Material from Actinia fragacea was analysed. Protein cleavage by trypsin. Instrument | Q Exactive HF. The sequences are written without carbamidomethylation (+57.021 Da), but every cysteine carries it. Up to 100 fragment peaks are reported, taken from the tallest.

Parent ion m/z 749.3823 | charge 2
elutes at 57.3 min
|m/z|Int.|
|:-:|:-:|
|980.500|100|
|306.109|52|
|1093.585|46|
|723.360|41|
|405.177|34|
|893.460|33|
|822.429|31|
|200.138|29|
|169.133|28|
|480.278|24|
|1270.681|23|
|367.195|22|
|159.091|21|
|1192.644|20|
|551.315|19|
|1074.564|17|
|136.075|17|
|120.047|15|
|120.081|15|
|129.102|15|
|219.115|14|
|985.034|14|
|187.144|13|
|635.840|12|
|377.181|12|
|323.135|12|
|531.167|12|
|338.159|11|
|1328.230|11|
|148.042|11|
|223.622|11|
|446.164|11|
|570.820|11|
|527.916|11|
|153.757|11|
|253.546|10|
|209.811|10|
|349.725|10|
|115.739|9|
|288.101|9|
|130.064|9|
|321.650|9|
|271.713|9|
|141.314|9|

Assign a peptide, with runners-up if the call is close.
- ASM[Oxidation]VLSAVGDALGYK: high, 99%

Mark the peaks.
y_1-H2O = 129.102; imm. Y = 136.075; b_3-H2O = 288.101; b_3 = 306.109; y_3 = 367.195; a_4 = 377.181; b_4 = 405.177; y_4 = 480.278; y_5 = 551.315; y_7 = 723.360; y_8 = 822.429; y_9 = 893.460; y_10 = 980.500; y_11 = 1093.585; y_12 = 1192.644

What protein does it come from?
ADP-ribosylhydrolase ARH1 (LOC116298878, A0A6P8I7S4, Actinia tenebrosa), residues 7 to 21.

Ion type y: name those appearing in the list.
y3, y4, y5, y7, y8, y9, y10, y11 and y12.